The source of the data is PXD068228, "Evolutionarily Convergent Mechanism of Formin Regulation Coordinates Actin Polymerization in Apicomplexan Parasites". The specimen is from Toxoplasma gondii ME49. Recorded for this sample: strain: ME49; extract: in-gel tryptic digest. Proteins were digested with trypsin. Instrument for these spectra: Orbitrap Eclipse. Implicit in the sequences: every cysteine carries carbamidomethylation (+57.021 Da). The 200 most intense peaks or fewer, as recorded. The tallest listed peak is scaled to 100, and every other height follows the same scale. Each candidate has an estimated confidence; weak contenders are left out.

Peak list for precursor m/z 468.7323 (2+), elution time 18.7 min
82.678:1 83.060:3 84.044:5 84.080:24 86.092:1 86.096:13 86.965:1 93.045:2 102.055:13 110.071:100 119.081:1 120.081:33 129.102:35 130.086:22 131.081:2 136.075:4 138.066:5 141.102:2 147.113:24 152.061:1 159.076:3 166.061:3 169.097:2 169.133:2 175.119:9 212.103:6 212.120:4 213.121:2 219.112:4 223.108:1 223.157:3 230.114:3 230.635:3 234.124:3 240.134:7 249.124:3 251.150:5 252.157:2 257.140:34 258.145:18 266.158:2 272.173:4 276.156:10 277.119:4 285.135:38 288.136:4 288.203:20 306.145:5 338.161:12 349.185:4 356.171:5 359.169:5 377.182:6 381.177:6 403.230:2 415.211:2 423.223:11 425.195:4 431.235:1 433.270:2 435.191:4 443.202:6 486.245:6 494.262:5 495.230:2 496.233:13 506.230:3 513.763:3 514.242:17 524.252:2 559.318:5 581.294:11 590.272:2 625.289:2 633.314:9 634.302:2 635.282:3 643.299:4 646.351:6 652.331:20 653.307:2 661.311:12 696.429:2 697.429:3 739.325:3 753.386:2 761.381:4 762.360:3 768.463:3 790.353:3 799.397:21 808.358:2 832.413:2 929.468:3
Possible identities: {"HFASAFEK": "high, 99%"}
Modified residues: none
Theoretical neutral mass: 935.4501 Da
Share of listed intensity explained: 76%
Bond coverage: 7 of 7
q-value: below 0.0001
Species: Toxoplasma gondii
Fragment assignments:
y1 147.113
y2 276.156
y3 423.223
y4 494.262
y5 581.294
y6 652.331
y7 799.397
b2 285.135
b3 356.171
b4 443.202
b5 514.242
b6 661.311
b7 790.353
y1-H2O 129.102
y1-NH3 130.086
y2-H2O 258.145
b3-H2O 338.161
b4-H2O 425.195
b5-H2O 496.233
b6-H2O 643.299
a2 257.140
a4 415.211
a5 486.245
a6 633.314
a7 762.360
int AS-CO 131.081
int AS 159.076
int ASA-H2O 212.103
int FA 219.112
int ASA 230.114
int FE-CO 249.124
int FE 277.119
int FAS-H2O 288.136
int FAS 306.145
int FASA 377.182
int SAFE 435.191
E-H2O immonium 84.044
K-NH3 immonium 84.080
E immonium 102.055
H immonium 110.071
F immonium 120.081